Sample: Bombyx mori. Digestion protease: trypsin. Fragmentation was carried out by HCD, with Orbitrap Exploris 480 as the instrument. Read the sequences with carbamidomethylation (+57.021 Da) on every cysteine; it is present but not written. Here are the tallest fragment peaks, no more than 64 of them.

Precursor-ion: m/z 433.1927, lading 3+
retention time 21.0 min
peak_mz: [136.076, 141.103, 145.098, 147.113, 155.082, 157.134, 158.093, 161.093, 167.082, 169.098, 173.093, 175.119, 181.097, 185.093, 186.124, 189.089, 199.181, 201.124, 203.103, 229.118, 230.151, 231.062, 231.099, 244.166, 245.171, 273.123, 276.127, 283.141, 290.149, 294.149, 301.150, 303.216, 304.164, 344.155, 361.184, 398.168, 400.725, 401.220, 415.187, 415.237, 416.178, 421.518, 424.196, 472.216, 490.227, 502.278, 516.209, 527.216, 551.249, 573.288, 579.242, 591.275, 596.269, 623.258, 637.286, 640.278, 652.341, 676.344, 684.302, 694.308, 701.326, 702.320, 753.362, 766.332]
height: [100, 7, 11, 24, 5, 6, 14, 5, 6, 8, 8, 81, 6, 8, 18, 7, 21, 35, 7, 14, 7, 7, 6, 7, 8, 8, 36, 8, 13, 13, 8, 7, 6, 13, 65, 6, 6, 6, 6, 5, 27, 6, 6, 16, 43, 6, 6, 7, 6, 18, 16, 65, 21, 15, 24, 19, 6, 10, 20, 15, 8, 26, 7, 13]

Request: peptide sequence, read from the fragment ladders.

The precursor's neutral mass is 1296.556 Da, given m/z 433.1927 and charge 3+.

For the y series, read from the C-terminus and start from water plus a proton (19.018):
y1 175.119: +156.101 = R
y2 290.149: +115.030 = D
y3 361.184: +71.035 = A
y4 490.227: +129.043 = E
y5 591.275: +101.048 = T
Mass difference, last y ion to MH+: 706.29 = a stretch of undetermined residues

The b series is read from the N-terminus and starts from a proton (1.007):
b2 186.124: +185.117 = a gap that may be G + K (this step gives no order)
b3 301.150: +115.026 = D
b4 416.178: +115.028 = D
b5 579.242: +163.064 = Y

Joining the ladders at b 579.242 and y 591.275: 128.05 = Q

Putting the steps together: <185.117>DDYQTEADR. This is not a full sequence.

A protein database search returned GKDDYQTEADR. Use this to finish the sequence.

GK accounts for the 185.117 gap (calc. 185.116).
The peptide's calculated mass is 1296.558 Da.

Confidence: 99%
Fragment annotation: 136.076 immonium Y; 175.119 y1; 361.184 y3; 591.275 y5; 490.227 y4; 416.178 b4; 186.124 b2; 579.242 b5; 472.216 y4-H2O; 158.093 y1-NH3; 290.149 y2; 344.155 y3-NH3; 283.141 b3-H2O; 301.150 b3; 701.326 y6-H2O; 273.123 y2-NH3; 169.098 b2-NH3; 203.103 internal-TE-CO; 231.062 internal-DD; 231.099 internal-TE; 551.249 a5; 181.097 y3++; 398.168 b4-H2O